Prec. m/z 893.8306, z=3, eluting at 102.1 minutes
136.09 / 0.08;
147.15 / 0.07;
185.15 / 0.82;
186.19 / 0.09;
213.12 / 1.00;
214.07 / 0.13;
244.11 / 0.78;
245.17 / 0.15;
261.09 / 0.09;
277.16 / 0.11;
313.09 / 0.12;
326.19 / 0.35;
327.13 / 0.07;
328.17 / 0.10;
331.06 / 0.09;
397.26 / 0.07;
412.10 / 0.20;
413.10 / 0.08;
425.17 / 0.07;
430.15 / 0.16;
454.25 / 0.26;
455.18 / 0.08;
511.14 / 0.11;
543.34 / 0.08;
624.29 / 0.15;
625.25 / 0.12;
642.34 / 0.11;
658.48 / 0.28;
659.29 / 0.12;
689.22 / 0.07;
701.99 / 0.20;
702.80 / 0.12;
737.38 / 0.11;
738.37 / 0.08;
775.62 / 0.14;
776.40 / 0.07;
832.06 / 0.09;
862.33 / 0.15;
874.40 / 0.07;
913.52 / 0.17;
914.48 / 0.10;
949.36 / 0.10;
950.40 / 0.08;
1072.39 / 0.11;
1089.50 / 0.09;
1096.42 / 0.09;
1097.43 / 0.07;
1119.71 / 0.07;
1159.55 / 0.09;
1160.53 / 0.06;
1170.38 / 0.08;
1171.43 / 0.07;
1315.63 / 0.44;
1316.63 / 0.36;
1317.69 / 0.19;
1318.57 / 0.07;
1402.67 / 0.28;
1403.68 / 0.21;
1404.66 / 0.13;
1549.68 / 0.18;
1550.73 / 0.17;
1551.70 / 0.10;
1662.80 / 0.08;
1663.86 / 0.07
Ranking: {"LVIVDNTVYLFSPEGSAHLGIPIPK": "secure"}
PTMs: none | Calculated monoisotopic mass: 2678.4683 Da | Error: +0.6 ppm | Cleavages seen: 16 of 24 | Protein match: Methylcrotonoyl-CoA carboxylase 1 (XELAEV_18029675mg, A0A974HI02) | Taxon: Xenopus laevis | Measured neutral mass: 2678.470 Da
Peaks accounted for: 213.12 is b2; 185.15 is a2; 244.11 is y2; 1315.63 is y13; 1316.63 is y13 iso1; 326.19 is b3; 1402.67 is y14; 658.48 is y13++; 454.25 is y4; 1403.68 is y14 iso1; 701.99 is y14++; 1549.68 is y15; 1550.73 is y15 iso1; 913.52 is y17++; 624.29 is y6; 775.62 is y15++; 642.34 is y18+++; 737.38 is y7; 832.06 is y16++; 1089.50 is y11; 455.18 is y4 iso1; 1662.80 is y16; 136.09 is imm Y; 1663.86 is y16 iso1; 874.40 is y8; 147.15 is y1; 425.17 is b4; 397.26 is a4

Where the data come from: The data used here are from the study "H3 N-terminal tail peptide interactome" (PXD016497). In terms of species, the sample is from Xenopus laevis. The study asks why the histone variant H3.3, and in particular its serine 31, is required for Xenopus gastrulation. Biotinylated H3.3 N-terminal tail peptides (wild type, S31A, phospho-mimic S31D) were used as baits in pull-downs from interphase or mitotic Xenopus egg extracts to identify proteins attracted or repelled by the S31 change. Recorded for this sample: material: egg extract; extract: biotinylated H3.3 N-terminal tail peptide pull-down, streptavidin beads. Proteins were digested with trypsin. The measurements used Orbitrap Fusion as the mass spectrometer and HCD for fragmentation. Fragment tolerance: 0.5 m/z.